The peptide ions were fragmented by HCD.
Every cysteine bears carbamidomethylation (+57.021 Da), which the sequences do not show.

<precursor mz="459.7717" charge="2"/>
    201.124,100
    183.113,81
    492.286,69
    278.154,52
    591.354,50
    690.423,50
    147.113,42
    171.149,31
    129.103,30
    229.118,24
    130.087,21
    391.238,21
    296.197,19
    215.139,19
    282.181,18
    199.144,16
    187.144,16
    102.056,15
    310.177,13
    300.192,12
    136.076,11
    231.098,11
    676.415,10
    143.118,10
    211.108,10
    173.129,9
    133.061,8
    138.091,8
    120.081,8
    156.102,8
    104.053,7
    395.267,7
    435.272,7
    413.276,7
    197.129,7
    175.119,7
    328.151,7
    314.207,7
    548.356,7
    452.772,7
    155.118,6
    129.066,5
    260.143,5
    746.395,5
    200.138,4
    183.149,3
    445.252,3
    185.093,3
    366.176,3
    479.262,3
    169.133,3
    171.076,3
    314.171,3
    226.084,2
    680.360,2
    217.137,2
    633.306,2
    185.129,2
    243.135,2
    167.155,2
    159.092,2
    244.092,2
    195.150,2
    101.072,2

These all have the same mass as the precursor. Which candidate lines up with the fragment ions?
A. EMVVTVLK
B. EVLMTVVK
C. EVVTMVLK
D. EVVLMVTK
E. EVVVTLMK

Result: E, EVVVTLMK. Matched b and y ions: 1 for A, 3 for B, 4 for C, 4 for D and 7 for E.

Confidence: 99%
Ions assigned: 102.056 [a1], 104.053 [immonium M], 129.103 [y1-H2O], 130.087 [y1-NH3], 147.113 [y1], 171.149 [internal VV-CO], 187.144 [internal TL-CO], 197.129 [internal TL-H2O], 199.144 [internal VV], 201.124 [a2], 211.108 [b2-H2O], 215.139 [internal TL], 229.118 [b2], 260.143 [y2-H2O], 278.154 [y2], 296.197 [internal VTL-H2O], 300.192 [a3], 310.177 [b3-H2O], 314.207 [internal VTL], 391.238 [y3], 413.276 [internal VVTL], 445.252 [internal VTLM], 492.286 [y4], 591.354 [y5], 690.423 [y6]